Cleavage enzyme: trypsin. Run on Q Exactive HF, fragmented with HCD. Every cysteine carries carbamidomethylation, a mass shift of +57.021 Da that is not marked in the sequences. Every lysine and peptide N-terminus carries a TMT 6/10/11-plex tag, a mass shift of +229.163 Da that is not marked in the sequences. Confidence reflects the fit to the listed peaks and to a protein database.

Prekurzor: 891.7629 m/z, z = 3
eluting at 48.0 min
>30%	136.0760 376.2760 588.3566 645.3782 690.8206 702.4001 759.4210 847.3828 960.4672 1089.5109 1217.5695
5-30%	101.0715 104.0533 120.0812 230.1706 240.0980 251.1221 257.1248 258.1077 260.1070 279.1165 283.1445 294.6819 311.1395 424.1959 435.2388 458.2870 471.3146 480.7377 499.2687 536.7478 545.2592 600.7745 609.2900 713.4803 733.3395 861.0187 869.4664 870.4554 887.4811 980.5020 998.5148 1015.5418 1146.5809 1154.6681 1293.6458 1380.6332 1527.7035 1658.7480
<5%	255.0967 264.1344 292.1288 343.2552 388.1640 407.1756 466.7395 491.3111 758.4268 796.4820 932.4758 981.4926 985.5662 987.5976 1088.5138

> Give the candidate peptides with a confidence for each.
IDCDNLEQYFMQQGGGPDK (prob. 99%)

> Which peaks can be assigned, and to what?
{"101.07": "imm. Q", "104.05": "imm. M", "120.08": "imm. F", "136.08": "imm. Y", "230.17": "intact tag", "240.10": "internal EQ-H2O", "251.12": "internal FM-CO", "257.12": "internal QQ", "258.11": "internal EQ", "260.11": "internal MQ", "264.13": "internal QY-CO", "279.12": "internal FM", "283.14": "internal YF-CO", "292.13": "internal QY", "294.68": "y3^2+", "311.14": "internal YF", "343.26": "b1", "376.28": "y1", "388.16": "internal MQQ", "407.18": "internal FMQ", "435.24": "y7-H2O^2+", "458.29": "b2", "499.27": "y8-H2O^2+", "588.36": "y3", "645.38": "y4", "702.40": "y5", "733.34": "b4", "759.42": "y6", "847.38": "b5", "869.47": "y7-H2O", "870.46": "y7-NH3", "887.48": "y7", "932.48": "a6", "960.47": "b6", "998.51": "y8-NH3", "1015.54": "y8", "1089.51": "b7", "1146.58": "y9", "1217.57": "b8", "1293.65": "y10", "1380.63": "b9", "1527.70": "b10", "1658.75": "b11"}

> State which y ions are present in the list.
y1, y3, y4, y5, y6, y7, y8, y9 and y10.

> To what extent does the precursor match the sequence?
Error +2.0 ppm vs. calculated m/z 891.7612.

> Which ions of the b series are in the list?
b1, b2, b4, b5, b6, b7, b8, b9, b10 and b11.